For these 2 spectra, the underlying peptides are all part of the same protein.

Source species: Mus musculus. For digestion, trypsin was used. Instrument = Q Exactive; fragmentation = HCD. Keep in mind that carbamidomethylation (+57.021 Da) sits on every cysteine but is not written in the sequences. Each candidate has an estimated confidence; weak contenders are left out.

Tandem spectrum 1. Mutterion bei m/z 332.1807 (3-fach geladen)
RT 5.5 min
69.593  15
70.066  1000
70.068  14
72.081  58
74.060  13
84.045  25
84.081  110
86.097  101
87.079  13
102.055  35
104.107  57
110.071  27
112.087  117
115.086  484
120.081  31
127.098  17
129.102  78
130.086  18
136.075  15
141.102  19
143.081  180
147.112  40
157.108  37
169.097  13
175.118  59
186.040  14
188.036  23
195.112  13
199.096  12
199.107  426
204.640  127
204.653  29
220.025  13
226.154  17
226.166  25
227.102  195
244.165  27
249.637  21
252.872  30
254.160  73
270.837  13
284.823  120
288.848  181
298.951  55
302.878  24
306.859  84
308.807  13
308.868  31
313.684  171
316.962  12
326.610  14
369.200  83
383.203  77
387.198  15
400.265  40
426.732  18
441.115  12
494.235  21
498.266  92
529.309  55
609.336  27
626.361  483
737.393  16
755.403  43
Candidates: {"AAPEPERPK": "99%"}
Assignments: {"70.07": "imm. P", "74.06": "y1++", "84.05": "imm. E-H2O", "84.08": "imm. K-NH3", "102.06": "imm. E", "112.09": "imm. R-NH3", "115.09": "a2+", "129.10": "y1-H2O+", "130.09": "y1-NH3+", "141.10": "int(AP-CO)", "143.08": "b2+", "147.11": "y1+", "169.10": "int(AP)", "199.11": "int(PE-CO)", "226.15": "y2-H2O+", "226.17": "int(RP-CO)", "227.10": "int(PE)", "244.17": "y2+", "254.16": "int(RP)", "284.82": "y7+++", "313.68": "y5++", "369.20": "y6-H2O++", "383.20": "int(PER)", "400.27": "y3+", "426.73": "y7++", "529.31": "y4+", "609.34": "y5-NH3+", "626.36": "y5+", "737.39": "y6-H2O+", "755.40": "y6+"}

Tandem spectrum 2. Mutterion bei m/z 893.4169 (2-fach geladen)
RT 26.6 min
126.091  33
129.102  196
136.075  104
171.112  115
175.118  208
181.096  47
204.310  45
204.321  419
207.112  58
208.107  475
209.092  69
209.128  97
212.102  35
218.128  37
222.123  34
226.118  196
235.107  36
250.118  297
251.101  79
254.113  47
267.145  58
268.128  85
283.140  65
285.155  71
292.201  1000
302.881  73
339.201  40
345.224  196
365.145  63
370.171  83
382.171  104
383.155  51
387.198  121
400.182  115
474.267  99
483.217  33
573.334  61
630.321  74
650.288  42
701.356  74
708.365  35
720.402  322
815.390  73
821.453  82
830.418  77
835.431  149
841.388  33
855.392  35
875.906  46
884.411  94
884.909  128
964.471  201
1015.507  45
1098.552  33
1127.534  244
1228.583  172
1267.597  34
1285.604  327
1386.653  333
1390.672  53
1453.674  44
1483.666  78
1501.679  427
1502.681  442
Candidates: {"(+42.01)-NKDTGTYEDFVEGLR": "85%"}
Assignments: {"136.08": "imm. Y", "171.11": "int(GL)", "175.12": "y1+", "267.15": "b2-H2O+", "268.13": "b2-NH3+", "285.16": "b2+", "345.22": "y3+", "382.17": "b3-H2O+", "383.16": "b3-NH3+", "400.18": "b3+", "474.27": "y4+", "483.22": "b4-H2O+", "573.33": "y5+", "720.40": "y6+", "815.39": "y14++", "835.43": "y7+", "884.41": "precursor-H2O++", "884.91": "precursor-NH3++", "964.47": "y8+", "1127.53": "y9+", "1228.58": "y10+", "1267.60": "y11-H2O+", "1285.60": "y11+", "1386.65": "y12+", "1483.67": "y13-H2O+", "1501.68": "y13+", "1502.68": "y13+ isotope"}

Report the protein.
Myosin light chain 3 (Myl3, P09542).

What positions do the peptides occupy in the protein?
AAPEPERPK (34-42), NKDTGTYEDFVEGLR (133-147).

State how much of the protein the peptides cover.
The coverage comes to 24 of 204 residues, or 12%.